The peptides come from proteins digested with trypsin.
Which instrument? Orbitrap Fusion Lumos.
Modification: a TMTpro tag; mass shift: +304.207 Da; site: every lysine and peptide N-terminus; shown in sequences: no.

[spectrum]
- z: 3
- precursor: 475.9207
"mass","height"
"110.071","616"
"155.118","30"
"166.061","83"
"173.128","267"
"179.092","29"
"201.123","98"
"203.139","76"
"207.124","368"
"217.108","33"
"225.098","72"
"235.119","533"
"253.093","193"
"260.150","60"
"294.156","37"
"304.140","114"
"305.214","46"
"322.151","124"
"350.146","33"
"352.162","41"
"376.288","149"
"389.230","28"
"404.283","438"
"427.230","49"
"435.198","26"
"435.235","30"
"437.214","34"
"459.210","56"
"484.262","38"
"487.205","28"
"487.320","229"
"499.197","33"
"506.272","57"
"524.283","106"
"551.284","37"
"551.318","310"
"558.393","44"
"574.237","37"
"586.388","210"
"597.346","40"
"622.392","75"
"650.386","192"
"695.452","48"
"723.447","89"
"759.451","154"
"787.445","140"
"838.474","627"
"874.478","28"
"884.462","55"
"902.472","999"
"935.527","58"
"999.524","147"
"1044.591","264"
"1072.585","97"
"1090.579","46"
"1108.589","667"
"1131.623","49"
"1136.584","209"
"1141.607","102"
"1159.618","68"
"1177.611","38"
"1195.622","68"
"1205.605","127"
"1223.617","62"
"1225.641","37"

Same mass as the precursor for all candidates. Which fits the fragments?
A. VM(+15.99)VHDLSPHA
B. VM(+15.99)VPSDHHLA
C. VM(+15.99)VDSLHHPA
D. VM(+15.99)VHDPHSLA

D
Ion types: b and y; matched: 6 for A, 5 for B, 3 for C and 11 for D.

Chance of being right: 99%
Assignments: 110.071 is imm. H, 173.128 is internal-SL-CO, 201.123 is internal-SL, 203.139 is y2, 207.124 is internal-PH-CO, 225.098 is internal-HS, 235.119 is internal-PH, 253.093 is internal-HD, 304.140 is internal-PHS-H2O, 305.214 is intact tag, 322.151 is internal-PHS, 350.146 is internal-HDP, 352.162 is internal-VHD, 376.288 is a1, 404.283 is b1, 427.230 is y4, 435.235 is internal-PHSL, 487.205 is internal-HDPH, 487.320 is b2-CH4SO, 499.197 is internal-M(+15.99)VHD, 506.272 is y5-H2O, 524.283 is y5, 551.318 is b2, 586.388 is b3-CH4SO, 622.392 is a3, 650.386 is b3, 723.447 is b4-CH4SO, 759.451 is a4, 787.445 is b4, 838.474 is b5-CH4SO, 874.478 is a5, 884.462 is b5-H2O, 902.472 is b5, 935.527 is b6-CH4SO, 999.524 is b6, 1072.585 is b7-CH4SO, 1108.589 is a7, 1136.584 is b7, 1159.618 is b8-CH4SO, 1195.622 is a8, 1205.605 is b8-H2O, 1223.617 is b8